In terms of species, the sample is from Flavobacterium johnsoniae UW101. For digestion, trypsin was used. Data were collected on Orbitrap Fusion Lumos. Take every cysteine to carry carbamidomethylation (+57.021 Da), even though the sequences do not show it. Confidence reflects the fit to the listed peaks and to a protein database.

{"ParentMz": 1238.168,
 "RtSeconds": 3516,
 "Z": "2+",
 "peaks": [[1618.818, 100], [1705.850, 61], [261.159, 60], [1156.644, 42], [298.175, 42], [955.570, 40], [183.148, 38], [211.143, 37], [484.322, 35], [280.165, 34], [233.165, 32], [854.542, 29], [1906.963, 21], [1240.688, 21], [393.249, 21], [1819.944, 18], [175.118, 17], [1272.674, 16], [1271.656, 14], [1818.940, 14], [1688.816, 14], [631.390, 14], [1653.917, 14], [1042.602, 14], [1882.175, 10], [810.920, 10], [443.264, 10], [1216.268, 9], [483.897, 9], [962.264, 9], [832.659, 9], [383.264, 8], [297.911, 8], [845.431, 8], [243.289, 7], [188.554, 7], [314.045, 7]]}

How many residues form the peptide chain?
22 residues in total.

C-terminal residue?
R, arginine.

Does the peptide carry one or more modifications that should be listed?
Nope.

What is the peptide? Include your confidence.
FLVPLSISPSYDNSPLNFPVLR (high)

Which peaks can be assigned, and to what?
mz,ion
175.118,y1
183.148,PL-CO internal
211.143,PL internal
233.165,a2
261.159,b2
280.165,PLS-H2O internal
298.175,PLS internal
484.322,y4
631.390,y5
955.570,y8
1042.602,y9
1156.644,y10
1618.818,y14
1688.816,y15-NH3
1705.850,y15
1818.940,y16
1819.944,y16 iso1

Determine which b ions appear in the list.
b2.

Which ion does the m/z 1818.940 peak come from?
The m/z 1818.940 peak is y16, meaning the last 16 residues (ISPSYDNSPLNFPVLR), charge 1+.

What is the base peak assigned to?
The peak at m/z 1618.818 is y14: the last 14 residues (PSYDNSPLNFPVLR), charge 1+.

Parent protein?
RagB/SusD domain protein (Fjoh_4433, A5FBI4), residues 358 to 379.